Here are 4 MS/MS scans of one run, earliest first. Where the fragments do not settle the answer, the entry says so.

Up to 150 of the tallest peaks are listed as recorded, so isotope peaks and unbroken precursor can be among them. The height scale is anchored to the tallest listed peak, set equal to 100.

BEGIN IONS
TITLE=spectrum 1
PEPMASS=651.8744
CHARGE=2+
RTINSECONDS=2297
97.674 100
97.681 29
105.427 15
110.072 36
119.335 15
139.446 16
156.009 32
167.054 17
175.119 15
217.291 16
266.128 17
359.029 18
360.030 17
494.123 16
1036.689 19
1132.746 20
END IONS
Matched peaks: 110.07 Imm-H, 175.12 y1, 266.13 b3
Sequence: GHAAAILGPSPRR, 45%

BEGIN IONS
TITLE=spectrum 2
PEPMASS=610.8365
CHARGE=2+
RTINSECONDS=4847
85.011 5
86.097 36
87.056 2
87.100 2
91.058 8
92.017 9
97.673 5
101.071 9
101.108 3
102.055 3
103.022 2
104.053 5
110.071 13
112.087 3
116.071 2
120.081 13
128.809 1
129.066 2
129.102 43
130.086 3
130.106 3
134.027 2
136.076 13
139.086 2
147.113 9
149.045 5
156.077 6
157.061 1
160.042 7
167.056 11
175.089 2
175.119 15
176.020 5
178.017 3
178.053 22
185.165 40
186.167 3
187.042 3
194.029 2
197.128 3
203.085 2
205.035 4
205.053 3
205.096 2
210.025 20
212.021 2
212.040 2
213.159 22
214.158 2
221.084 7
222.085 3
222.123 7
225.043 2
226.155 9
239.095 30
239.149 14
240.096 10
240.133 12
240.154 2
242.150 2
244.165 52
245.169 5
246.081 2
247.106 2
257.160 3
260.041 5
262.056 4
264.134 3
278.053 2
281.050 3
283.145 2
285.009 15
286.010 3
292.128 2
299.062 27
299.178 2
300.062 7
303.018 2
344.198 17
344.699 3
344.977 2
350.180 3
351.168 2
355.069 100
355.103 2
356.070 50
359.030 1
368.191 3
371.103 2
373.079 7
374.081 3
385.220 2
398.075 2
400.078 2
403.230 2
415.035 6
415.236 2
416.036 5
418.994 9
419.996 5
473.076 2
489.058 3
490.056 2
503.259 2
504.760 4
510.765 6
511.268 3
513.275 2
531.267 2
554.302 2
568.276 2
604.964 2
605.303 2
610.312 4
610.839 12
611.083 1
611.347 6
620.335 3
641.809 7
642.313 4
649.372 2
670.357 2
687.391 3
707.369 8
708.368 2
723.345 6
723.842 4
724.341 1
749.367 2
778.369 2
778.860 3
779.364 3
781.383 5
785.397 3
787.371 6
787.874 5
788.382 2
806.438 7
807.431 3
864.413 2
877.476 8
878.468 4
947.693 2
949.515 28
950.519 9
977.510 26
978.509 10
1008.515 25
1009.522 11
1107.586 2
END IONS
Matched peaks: nothing assigned
Sequence: no confident match

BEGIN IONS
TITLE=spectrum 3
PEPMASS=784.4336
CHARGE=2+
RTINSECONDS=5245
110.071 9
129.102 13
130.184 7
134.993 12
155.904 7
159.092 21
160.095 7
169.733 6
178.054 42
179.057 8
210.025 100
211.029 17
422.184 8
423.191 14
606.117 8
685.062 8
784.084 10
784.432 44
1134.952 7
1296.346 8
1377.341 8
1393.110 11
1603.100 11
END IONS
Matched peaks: nothing assigned
Sequence: not identified

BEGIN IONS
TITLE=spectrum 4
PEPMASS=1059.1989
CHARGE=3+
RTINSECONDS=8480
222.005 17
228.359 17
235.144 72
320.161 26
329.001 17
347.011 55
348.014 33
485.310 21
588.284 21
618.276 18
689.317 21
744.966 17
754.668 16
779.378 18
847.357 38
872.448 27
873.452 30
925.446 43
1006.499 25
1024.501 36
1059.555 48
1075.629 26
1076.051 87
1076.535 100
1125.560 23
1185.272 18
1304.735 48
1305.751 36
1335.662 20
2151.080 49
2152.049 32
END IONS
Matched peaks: nothing assigned
Sequence: unassigned

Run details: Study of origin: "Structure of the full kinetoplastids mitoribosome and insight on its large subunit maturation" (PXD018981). Organisms in this study: Leishmania tarentolae and Trypanosoma cruzi cruzi. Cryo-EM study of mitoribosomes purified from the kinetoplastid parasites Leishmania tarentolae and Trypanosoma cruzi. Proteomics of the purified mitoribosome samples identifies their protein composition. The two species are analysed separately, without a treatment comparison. The proteins underwent trypsin digestion. Fragmentation was carried out by HCD, with Q Exactive as the instrument.